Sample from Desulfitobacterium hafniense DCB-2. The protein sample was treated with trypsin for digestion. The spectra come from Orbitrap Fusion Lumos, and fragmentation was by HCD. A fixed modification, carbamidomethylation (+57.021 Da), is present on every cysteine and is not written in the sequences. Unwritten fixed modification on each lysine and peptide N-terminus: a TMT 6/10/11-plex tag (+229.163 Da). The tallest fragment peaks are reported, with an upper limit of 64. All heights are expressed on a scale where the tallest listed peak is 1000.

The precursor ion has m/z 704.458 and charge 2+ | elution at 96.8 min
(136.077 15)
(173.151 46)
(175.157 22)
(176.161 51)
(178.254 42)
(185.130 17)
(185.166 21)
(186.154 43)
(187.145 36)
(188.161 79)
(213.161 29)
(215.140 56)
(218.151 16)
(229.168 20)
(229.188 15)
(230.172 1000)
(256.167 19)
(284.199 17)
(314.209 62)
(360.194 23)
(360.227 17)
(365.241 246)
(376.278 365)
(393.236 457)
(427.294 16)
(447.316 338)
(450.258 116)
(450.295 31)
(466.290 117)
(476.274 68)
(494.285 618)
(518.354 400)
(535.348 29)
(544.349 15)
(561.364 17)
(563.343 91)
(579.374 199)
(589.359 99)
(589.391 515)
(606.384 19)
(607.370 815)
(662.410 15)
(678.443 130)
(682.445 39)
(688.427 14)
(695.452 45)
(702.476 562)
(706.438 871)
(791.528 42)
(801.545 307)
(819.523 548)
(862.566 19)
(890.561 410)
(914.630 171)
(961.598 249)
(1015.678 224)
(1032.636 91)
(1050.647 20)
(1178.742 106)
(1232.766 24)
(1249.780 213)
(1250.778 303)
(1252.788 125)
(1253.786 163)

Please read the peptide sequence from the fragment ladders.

A neutral mass of 1406.901 Da follows from the precursor at m/z 704.458 with charge 2+.

y series, read from the C-terminus, beginning at water plus a proton (19.018):
y1 376.278: +357.260 = K(+229.16)
y2 447.316: +71.038 = A
y3 518.354: +71.038 = A
y4 589.391: +71.037 = A
y5 702.476: +113.085 = L/I
y6 801.545: +99.069 = V
y7 914.630: +113.085 = L/I
y8 1015.678: +101.048 = T
From the last y ion up to MH+: 392.23 = Y with the terminal +229.16

Here is the b series, read from the N-terminus and starting from a proton (1.007):
b1 393.236: +392.229 = Y with the terminal +229.16
b2 494.285: +101.049 = T
b3 607.370: +113.085 = L/I
b4 706.438: +99.068 = V
b5 819.523: +113.085 = L/I
b6 890.561: +71.038 = A
b7 961.598: +71.037 = A
b8 1032.636: +71.038 = A
Gap from the last b ion to MH+ - H2O: 357.26 = K(+229.16)

It matches YTLVLAAAK, which is 1406.890 Da by calculation. The ladders do not distinguish L from I.

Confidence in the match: 0.99
Annotated peaks: 376.278 = y1 | 447.316 = y2 | 518.354 = y3 | 589.391 = y4 | 702.476 = y5 | 801.545 = y6 | 914.630 = y7 | 1015.678 = y8 | 393.236 = b1 | 494.285 = b2 | 607.370 = b3 | 706.438 = b4 | 819.523 = b5 | 890.561 = b6 | 961.598 = b7 | 1032.636 = b8 | 476.274 = b2-18 | 589.359 = b3-18 | 688.427 = b4-18 | 365.241 = a1 | 466.290 = a2 | 579.374 = a3 | 678.443 = a4 | 791.528 = a5 | 862.566 = a6 | 695.452 = precursor-18^2 | 185.130 = internal LA | 185.166 = internal LV-28 | 187.145 = internal TL-28 | 213.161 = internal LV | 215.140 = internal TL | 256.167 = internal LAA | 284.199 = internal VLA | 314.209 = internal TLV | 427.294 = internal TLVL | 136.077 = Y immonium | 230.172 = cleaved tag